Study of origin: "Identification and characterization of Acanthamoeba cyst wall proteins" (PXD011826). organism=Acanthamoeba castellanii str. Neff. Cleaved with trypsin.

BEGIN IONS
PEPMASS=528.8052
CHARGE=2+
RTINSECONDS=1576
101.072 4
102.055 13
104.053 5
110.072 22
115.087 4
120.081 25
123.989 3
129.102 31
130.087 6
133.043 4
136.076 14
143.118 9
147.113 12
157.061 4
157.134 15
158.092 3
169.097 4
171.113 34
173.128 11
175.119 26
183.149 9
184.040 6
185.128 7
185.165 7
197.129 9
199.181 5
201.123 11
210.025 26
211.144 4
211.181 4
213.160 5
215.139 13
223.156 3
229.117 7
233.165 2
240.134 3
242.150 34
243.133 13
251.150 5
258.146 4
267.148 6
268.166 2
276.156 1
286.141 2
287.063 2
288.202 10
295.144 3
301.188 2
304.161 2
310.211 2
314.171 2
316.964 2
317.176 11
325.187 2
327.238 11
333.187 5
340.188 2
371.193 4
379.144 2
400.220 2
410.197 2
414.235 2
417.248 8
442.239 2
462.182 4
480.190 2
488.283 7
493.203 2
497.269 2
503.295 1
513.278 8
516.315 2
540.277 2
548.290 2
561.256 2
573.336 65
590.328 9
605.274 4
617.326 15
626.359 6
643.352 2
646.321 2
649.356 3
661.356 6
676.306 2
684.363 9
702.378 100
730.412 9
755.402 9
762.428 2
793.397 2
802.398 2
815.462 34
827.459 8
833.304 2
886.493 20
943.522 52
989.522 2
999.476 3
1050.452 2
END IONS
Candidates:
#1 LGAIEGVLER (99%)
Modifications: none | Calculated mass: 1055.5975 Da | Precursor mass error: -1.6 ppm | Matched intensity: 53% | Bonds covered: 9 of 9 | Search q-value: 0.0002 | Source protein: Vacuolar protein 8 (ACA1_119230, L8HMP1) | Residues: 68-77 | Organism: Acanthamoeba castellanii
Annotation: 102.055 immonium E; 143.118 a2; 157.134 int. AI-CO; 158.092 y1-NH3; 171.113 b2; 175.119 y1; 185.128 int. AI; 185.165 int. VL-CO; 213.160 int. VL; 215.139 int. IE-CO; 242.150 b3; 243.133 int. IE; 286.141 int. EGV; 304.161 y2; 314.171 int. AIE; 371.193 int. GAIE; 400.220 y3-NH3; 417.248 y3; 516.315 y4; 573.336 y5; 684.363 y6-H2O; 702.378 y6; 815.462 y7; 886.493 y8; 943.522 y9